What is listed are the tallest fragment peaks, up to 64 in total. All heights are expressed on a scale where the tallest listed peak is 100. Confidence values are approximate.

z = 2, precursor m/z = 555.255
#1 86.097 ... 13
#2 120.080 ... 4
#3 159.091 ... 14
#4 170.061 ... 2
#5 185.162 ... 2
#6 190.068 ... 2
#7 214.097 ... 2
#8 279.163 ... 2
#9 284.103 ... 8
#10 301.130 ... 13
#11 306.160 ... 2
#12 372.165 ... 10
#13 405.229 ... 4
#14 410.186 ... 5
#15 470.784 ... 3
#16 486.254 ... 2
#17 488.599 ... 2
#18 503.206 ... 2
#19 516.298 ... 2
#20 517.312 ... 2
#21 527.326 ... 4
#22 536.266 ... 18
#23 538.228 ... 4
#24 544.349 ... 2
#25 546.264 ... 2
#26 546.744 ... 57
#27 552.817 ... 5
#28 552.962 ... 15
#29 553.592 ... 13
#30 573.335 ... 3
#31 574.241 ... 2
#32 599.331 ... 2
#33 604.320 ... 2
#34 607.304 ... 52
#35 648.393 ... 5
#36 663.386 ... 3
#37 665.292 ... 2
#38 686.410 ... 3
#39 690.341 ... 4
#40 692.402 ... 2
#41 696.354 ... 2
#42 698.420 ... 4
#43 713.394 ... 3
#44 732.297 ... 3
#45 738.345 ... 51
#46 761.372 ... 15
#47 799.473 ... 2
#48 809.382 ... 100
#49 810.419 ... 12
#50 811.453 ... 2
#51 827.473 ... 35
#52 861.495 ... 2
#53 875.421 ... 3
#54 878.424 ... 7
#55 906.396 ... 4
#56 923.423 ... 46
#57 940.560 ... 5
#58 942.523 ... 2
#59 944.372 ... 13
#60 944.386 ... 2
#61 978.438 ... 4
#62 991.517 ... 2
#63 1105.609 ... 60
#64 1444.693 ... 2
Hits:
1. WNAMAMVMR (firm)
Modified residues: none
Elemental formula: C47H76N14O11S3
Calculated mass: 1108.4980 Da
Matched intensity: 57%
Residues whose order the peaks leave open: M8-R9
What each peak is:
159.091 Imm-W
284.103 b2-17
301.130 b2
306.160 y2
372.165 b3
405.229 y3
503.206 b4
536.266 y4
546.744 precursor-17^2
574.241 b5
607.304 y5
738.345 y6
809.382 y7
906.396 y8-17
923.423 y8

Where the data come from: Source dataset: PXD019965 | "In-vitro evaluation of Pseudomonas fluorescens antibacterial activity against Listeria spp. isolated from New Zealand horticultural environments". Organism of origin: Pseudomonas fluorescens. Recorded for this sample: material: cells; medium: BHI broth; time: 24 h growth; extract: whole-cell lysate, tryptic digest. For digestion, trypsin was used. Data acquired on TripleTOF 6600.